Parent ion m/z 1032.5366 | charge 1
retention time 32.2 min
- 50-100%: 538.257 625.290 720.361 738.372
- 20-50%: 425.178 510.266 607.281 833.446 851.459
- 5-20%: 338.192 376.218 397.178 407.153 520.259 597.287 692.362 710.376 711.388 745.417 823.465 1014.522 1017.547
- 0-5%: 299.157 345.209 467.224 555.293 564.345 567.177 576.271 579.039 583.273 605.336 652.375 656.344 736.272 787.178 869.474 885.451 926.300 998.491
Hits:
  AESHLSLLY	0.99
PTMs: none | Calculated mass: 1031.5288 Da | Mass error: +0.5 ppm | Explained intensity: 83% | Taxon: Homo sapiens | Observed mass: 1031.529 Da | Residues whose order the peaks leave open: A1-S3
Marked peaks: a4 at 397.178 | b4 at 425.178 | int. ESHL at 467.224 | a5 at 510.266 | b5 at 538.257 | a6 at 597.287 | b6-H2O at 607.281 | b6 at 625.290 | a7 at 710.376 | b7-H2O at 720.361 | b7 at 738.372 | y6 at 745.417 | a8 at 823.465 | b8-H2O at 833.446 | b8 at 851.459 | parent-H2O at 1014.522

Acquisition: The sample derives from Homo sapiens. The study maps the HLA class I immunopeptidome of mesothelioma to find candidate vaccine antigens such as cancer-testis antigens, endogenous retrovirus peptides and modified peptides. This deposit holds four pleural effusion cell samples, one per patient with epithelioid mesothelioma, each analysed once; there is no control group. Pleural effusion cells lysed; HLA class I complexes immunoprecipitated with W6/32 on Protein A resin, eluted with 10% acetic acid, filtered through a 5 kDa cutoff; Evosep One Whisper 20 SPD, timsTOF Pro 2 DDA with iRT peptides. The peptides went into the measurement without being digested by a protease. The experiment used Bruker Daltonics timsTOF series as its mass spectrometer.